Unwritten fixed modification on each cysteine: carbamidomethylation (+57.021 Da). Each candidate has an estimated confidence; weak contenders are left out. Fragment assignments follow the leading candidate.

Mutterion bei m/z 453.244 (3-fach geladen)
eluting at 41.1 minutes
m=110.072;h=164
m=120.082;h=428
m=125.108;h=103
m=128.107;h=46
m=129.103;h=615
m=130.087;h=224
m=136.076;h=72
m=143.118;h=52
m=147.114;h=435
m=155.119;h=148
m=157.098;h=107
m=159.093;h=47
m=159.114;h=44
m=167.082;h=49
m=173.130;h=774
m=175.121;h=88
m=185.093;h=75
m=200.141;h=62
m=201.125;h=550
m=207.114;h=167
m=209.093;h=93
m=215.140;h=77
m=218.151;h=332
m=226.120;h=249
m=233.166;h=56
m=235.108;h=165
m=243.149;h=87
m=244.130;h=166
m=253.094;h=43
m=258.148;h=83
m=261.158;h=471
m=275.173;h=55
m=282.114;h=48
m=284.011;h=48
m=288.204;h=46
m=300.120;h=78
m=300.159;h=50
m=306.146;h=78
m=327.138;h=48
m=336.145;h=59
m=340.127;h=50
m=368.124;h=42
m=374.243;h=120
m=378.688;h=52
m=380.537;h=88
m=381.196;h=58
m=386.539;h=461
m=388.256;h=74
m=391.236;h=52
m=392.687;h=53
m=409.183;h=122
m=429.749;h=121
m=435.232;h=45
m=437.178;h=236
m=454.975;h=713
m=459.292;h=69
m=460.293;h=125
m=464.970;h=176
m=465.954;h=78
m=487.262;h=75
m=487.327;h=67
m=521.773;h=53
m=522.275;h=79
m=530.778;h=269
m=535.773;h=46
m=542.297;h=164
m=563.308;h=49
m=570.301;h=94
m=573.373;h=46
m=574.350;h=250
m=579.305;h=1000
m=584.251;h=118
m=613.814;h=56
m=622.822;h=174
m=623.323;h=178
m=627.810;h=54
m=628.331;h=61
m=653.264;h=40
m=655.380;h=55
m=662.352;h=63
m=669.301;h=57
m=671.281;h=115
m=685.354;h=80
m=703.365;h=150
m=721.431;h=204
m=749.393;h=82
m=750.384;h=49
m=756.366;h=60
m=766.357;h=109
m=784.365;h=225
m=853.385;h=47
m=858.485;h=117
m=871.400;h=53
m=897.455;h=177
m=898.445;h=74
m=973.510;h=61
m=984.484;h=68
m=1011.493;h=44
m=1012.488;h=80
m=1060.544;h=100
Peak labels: 147.114 y1, 261.158 y2, 374.243 y3, 487.327 y4, 721.431 y6, 858.485 y7, 429.749 y7 2+, 973.510 y8, 487.262 y8 2+, 1060.544 y9, 530.778 y9 2+, 579.305 y10 2+, 386.539 y10 3+, 622.822 y11 2+, 201.125 b2, 784.365 b7, 392.687 b7 2+, 871.400 b8, 984.484 b9, 129.103 y1-H2O, 130.087 y1-NH3, 243.149 y2-H2O, 244.130 y2-NH3, 521.773 y9-H2O 2+, 570.301 y10-H2O 2+, 613.814 y11-H2O 2+, 766.357 b7-H2O, 853.385 b8-H2O, 173.130 a2, 157.098 int(SP-CO), 167.082 int(SP-H2O), 185.093 int(SP), 207.114 int(FS-CO), 235.108 int(FS), 253.094 int(DH), 300.120 int(PSD), 340.127 int(SDH), 437.178 int(PSDH), 584.251 int(PSDHF), 671.281 int(PSDHFS), 110.072 Imm-H, 120.082 Imm-F, 623.323 y11 2+ iso1
Best candidate: LSPSDHFSLINK (prob. 0.99)
Modifications: none
Theoretical neutral mass: 1356.7038 Da
Matched intensity: 62%
Protein: Protocadherin gamma-B4 (PCDHGB4, Q9UN71)
Protein positions: 172-183
Species: Homo sapiens
Precursor neutral mass: 1356.710 Da
Residues whose order the peaks leave open: none

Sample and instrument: The material is from Homo sapiens. Peptide fragmentation: HCD.